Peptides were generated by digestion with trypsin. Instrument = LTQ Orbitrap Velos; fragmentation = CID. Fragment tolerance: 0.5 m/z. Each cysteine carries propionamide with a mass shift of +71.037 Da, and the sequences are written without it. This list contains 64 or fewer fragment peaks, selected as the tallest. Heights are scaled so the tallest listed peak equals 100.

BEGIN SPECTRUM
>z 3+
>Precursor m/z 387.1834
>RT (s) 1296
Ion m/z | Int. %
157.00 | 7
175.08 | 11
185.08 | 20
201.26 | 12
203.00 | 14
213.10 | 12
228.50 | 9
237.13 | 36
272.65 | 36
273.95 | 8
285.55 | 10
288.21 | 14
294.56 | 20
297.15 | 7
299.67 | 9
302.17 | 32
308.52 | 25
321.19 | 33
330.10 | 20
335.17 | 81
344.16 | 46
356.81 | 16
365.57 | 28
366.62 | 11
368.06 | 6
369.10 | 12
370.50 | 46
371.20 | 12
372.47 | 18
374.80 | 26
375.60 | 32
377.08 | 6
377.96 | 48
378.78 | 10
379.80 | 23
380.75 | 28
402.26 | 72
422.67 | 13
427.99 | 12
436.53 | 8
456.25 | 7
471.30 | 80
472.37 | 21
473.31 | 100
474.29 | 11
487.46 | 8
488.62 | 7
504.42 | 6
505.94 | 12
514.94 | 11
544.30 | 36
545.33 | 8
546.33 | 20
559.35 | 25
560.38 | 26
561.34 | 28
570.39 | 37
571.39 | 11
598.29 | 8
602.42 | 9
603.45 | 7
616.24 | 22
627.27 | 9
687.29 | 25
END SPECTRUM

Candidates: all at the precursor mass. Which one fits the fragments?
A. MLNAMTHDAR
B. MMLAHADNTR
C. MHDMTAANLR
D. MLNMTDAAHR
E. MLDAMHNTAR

It is C, MHDMTAANLR. Ion types: b and y; matched: 5 for A, 4 for B, 15 for C, 5 for D and 5 for E.

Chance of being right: 0.99
Matched peaks:
y1: 175.08
y2: 288.21
y3: 402.26
y4: 473.31
y4++: 237.13
y5: 544.30
y5++: 272.65
y9++: 514.94
b5: 616.24
b6: 687.29
b6++: 344.16
y4-NH3: 456.25
b6-H2O++: 335.17
b7++ or y7-H2O++: 379.80
y4 isotope: 474.29
y5 isotope: 545.33